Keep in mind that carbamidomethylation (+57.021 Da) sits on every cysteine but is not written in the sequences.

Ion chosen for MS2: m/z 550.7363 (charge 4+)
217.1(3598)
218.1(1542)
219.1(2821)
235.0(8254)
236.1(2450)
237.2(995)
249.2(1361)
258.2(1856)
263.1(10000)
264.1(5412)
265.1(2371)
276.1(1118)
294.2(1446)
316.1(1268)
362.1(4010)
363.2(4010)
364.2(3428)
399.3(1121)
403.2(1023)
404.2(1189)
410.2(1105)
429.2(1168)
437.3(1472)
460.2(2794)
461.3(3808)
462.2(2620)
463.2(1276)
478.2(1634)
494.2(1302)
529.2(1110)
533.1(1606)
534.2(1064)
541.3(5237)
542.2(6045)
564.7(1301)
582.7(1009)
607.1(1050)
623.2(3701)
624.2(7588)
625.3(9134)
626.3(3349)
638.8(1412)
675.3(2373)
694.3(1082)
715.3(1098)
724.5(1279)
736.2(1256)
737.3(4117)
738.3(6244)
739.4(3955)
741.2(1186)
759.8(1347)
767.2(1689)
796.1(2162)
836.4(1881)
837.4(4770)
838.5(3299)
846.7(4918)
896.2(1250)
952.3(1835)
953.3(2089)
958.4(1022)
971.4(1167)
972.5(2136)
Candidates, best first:
* FDFVTSDHYHAICENCGK: confident, 99%
Modifications: only the fixed ones; Molecular formula: C95H134N26O31S2; Calculated mass: 2198.9150 Da; Precursor mass error: +0.5 ppm; Intensity explained: 26%; Bonds covered: 8 of 17; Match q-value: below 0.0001; Order not fixed by the main ion series: F1-D2, S6-H10, A11-I12, N15-K18
Fragment matches: 478.2 is y4, 607.1 is y5, 767.2 is y6, 796.1 is y13^2+, 846.7 is y14^2+, 564.7 is y14^3+, 896.2 is y15^2+, 263.1 is b2, 410.2 is b3, 625.3 is b10^2+, 460.2 is y4-H2O, 235.0 is a2

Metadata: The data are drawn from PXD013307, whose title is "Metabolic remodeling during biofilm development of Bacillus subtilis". The material is from Bacillus subtilis subsp. subtilis NCIB 3610 = ATCC 6051 = DSM 10. Recorded for this sample: strain: NCIB 3610; material: pellicle biofilm cells; time: 32 h. Peptides were generated by digestion with trypsin. Tandem mass spectra were obtained by HCD. The fragment scans are low resolution (about ±0.5 m/z).